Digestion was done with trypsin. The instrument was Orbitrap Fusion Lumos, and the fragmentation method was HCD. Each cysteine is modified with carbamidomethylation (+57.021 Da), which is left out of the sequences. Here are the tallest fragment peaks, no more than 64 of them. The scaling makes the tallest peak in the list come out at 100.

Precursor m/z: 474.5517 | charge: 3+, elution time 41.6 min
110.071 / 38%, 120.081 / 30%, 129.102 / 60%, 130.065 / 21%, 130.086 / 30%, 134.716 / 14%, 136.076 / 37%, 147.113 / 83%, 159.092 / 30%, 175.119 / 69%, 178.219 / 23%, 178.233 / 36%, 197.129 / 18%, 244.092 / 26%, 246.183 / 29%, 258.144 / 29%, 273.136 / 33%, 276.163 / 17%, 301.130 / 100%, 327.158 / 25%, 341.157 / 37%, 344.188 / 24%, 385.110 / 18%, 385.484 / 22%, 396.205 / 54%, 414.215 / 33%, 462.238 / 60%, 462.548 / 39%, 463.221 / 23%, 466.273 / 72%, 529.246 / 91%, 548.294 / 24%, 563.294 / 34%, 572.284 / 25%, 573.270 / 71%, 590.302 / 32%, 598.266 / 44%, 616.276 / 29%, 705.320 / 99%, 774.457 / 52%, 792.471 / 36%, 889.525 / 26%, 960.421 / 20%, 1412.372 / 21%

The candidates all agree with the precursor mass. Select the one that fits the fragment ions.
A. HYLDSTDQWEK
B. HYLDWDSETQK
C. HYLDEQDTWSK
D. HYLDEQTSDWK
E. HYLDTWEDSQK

Candidate A. Matching b and y ions: 9 for A, 4 for B, 4 for C, 4 for D and 4 for E.

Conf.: near certain, 99%
Labelled peaks: immonium H 110.07 | y1-H2O 129.10 | y1-NH3 130.09 | immonium Y 136.08 | y1 147.11 | immonium W 159.09 | int. DQ 244.09 | y2-H2O 258.14 | a2 273.14 | b2 301.13 | b3-H2O 396.21 | b3 414.22 | y3 462.24 | b4 529.25 | y4-H2O 572.28 | y4-NH3 573.27 | y4 590.30 | b5-H2O 598.27 | b5 616.28 | y5 705.32 | b8 960.42